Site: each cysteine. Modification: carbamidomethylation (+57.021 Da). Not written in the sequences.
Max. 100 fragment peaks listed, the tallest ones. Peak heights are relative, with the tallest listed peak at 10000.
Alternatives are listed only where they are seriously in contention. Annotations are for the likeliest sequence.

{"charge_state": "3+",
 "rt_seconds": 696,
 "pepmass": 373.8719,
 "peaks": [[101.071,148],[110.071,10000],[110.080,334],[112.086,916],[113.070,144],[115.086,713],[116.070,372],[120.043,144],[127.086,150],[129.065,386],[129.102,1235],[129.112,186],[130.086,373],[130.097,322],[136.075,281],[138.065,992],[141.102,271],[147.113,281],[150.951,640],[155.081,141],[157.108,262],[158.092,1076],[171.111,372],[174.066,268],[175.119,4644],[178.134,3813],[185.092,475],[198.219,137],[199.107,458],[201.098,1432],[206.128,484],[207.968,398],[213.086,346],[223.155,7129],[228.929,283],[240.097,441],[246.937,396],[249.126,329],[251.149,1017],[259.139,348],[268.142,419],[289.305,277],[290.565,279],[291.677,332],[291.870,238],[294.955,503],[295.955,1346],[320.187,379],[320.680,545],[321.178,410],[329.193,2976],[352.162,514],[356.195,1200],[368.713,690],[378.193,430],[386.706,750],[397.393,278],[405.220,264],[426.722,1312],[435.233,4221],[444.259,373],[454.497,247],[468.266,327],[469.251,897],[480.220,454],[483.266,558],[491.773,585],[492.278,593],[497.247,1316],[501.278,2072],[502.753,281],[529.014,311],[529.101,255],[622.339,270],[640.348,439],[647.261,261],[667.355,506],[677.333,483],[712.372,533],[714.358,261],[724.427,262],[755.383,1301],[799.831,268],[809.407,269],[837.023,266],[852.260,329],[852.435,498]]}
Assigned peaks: 175.119 is y1 +R, 444.259 is y4 +APT, 501.278 is y5 +G, 329.193 is y6++ +R, 386.706 is y7++ +D, 435.233 is y8++ +P, 491.773 is y9++ +I, 251.149 is b2 +HI, 157.108 is y1-H2O, 158.092 is y1-NH3, 259.139 is y2-NH3, 356.195 is y3-NH3, 483.266 is y5-H2O, 640.348 is y6-NH3, 320.187 is y6-H2O++, 320.680 is y6-NH3++, 755.383 is y7-NH3, 378.193 is y7-NH3++, 852.435 is y8-NH3, 426.722 is y8-NH3++, 223.155 is a2, 101.071 is int. GA-CO, 129.065 is int. GA, 171.111 is int. PT-CO, 185.092 is int. PD-CO, 199.107 is int. PT, 213.086 is int. PD, 497.247 is int. PDRGA, 110.071 is imm(H), 112.086 is imm(R-NH3), 129.112 is imm(R), 492.278 is y9++ M+1
Proposed peptide: HIPDRGAPTR, secure, 99%
Modifications: none; Precursor mass error: -0.6 ppm; Matched intensity: 64%; Bonds covered: 7 of 9; Order not shown by the fragments: A7-T9

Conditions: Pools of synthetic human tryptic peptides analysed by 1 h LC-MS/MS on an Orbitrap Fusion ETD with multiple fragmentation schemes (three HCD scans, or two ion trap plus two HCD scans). Conditions of this sample: run type: standard. Tandem mass spectra were obtained by HCD. No biological sample was used; the peptides were synthesised.